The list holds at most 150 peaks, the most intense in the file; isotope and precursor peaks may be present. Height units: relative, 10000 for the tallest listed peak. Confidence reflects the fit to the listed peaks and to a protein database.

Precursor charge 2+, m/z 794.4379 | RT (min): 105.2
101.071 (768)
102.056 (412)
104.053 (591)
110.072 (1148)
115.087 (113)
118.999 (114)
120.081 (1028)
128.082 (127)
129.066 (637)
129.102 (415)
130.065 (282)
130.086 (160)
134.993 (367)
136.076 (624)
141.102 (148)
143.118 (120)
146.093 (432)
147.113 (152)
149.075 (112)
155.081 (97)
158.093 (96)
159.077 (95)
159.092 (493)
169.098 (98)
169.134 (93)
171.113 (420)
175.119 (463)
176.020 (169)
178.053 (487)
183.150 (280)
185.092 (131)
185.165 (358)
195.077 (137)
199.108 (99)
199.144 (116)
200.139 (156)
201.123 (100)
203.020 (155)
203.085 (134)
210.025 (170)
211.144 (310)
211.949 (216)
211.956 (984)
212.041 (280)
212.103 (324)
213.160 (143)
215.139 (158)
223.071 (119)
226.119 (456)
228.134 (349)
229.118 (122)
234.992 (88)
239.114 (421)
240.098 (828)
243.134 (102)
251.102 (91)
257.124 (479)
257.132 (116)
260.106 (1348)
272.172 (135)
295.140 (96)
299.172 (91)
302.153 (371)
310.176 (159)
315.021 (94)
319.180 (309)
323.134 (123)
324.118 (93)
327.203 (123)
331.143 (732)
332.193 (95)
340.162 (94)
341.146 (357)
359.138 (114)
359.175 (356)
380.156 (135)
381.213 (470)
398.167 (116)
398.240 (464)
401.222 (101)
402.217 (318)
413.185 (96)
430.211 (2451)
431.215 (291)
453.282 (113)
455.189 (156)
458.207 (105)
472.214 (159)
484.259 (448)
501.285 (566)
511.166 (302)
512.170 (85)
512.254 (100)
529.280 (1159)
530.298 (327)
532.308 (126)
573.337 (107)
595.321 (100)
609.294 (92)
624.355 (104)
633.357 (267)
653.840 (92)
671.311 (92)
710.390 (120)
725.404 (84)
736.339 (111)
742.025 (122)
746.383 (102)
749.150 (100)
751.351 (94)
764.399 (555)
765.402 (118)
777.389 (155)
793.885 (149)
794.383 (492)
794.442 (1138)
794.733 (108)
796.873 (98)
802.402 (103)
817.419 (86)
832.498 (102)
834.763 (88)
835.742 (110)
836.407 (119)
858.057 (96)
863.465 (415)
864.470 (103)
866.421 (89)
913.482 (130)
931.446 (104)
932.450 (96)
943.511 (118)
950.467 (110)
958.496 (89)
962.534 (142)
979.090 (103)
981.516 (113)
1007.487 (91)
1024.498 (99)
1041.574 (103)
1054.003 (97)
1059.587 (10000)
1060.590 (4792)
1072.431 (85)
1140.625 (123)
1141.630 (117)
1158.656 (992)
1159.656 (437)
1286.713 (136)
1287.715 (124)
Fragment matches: y1 = 147.11, y3 = 332.19, y5 = 532.31, y6 = 633.36, y7 = 764.40, y8 = 863.47, y9 = 962.53, y10 = 1059.59, y10^2 = 530.30, y11 = 1158.66, y12 = 1286.71, b2 = 171.11, b3 = 302.15, b4 = 430.21, b5 = 529.28, b7 = 725.40, y1-H2O = 129.10, y1-NH3 = 130.09, y7-H2O = 746.38, y10-H2O = 1041.57, b4-NH3 = 413.19, b5-NH3 = 512.25, a2 = 143.12, a4 = 402.22, a5 = 501.29, int. VV = 199.14, int. QV-CO = 200.14, int. SL = 201.12, int. AM = 203.09, int. QV = 228.13, int. MQ = 260.11, int. LGQ = 299.17, int. AMQ = 331.14, int. MQV = 359.18, immonium Q = 101.07, immonium M = 104.05, b4 iso1 = 431.22, y7 iso1 = 765.40, y8 iso1 = 864.47, y10 iso1 = 1060.59, y11 iso1 = 1159.66, y12 iso1 = 1287.72
Leading candidate: VAMQVPVVMTSLGQK
Match probability: 99%
Modified residues: none
Chemical formula: C69H122N18O20S2
Calculated mass: 1586.8524 Da
Intensity explained: 56%
Cleavages seen: 11 of 14
Residues whose order the peaks leave open: V1-A2, S11-L12, G13-Q14

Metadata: Sample origin: Homo sapiens. Experimental condition: strain: U2OS; material: cells; method: Q Exactive HF. The enzyme used for digestion was trypsin. MS/MS fragmentation: HCD.